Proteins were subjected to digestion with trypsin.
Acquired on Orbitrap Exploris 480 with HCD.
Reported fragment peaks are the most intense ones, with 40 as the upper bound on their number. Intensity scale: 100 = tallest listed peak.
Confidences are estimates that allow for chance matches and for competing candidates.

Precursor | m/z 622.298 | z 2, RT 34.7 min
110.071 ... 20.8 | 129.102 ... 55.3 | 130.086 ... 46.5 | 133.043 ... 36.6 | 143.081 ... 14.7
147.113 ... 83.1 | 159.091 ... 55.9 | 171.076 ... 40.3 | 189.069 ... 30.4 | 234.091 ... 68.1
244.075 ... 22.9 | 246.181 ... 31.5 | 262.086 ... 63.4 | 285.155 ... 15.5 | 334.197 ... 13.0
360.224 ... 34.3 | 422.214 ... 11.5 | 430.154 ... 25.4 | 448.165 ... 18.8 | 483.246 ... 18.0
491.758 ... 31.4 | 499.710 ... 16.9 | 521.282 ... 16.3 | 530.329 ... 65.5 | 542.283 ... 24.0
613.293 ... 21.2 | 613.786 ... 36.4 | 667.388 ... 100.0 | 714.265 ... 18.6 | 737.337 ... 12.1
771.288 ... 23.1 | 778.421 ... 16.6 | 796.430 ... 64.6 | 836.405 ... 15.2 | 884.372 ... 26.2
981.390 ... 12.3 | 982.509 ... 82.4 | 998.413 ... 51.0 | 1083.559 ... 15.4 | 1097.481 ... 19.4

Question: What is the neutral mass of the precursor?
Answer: Taking the proton mass 1.00728 off the m/z and then multiplying by 2 gives 1242.581 Da.

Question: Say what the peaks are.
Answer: H immonium = 110.071; y1-H2O = 129.102; y1-NH3 = 130.086; a1 = 133.043; y1 = 147.113; W immonium = 159.091; a2 = 234.091; b2-H2O = 244.075; y2 = 246.181; b2 = 262.086; int GIN = 285.155; y6++ = 334.197; y3 = 360.224; int HGIN = 422.214; b3-H2O = 430.154; b3 = 448.165; y8-NH3++ = 483.246; y8++ = 491.758; b8++ = 499.710; y5 = 530.329; y9++ = 542.283; parent-H2O++ = 613.293; parent-NH3++ = 613.786; y6 = 667.388; b5 = 714.265; b6 = 771.288; y7-H2O = 778.421; y7 = 796.430; b7 = 884.372; b8-NH3 = 981.390; y8 = 982.509; b8 = 998.413; y9 = 1083.559; b9 = 1097.481

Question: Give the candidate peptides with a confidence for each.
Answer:
- C[Carbamidomethyl]TWEHGINVK [0.99]

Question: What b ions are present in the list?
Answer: b2, b3, b5, b6, b7, b8 and b9.

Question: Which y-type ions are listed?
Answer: y1, y2, y3, y5, y6, y7, y8 and y9.

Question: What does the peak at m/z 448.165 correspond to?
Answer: Identity of m/z 448.165: b3 - the first 3 residues (CTW), charge 1+.

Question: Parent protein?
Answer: BnaA04g25150D protein (BnaA04g25150D, A0A078GZ46, Brassica napus), residues 70 to 79 (not unique: other genes encoding it, 1).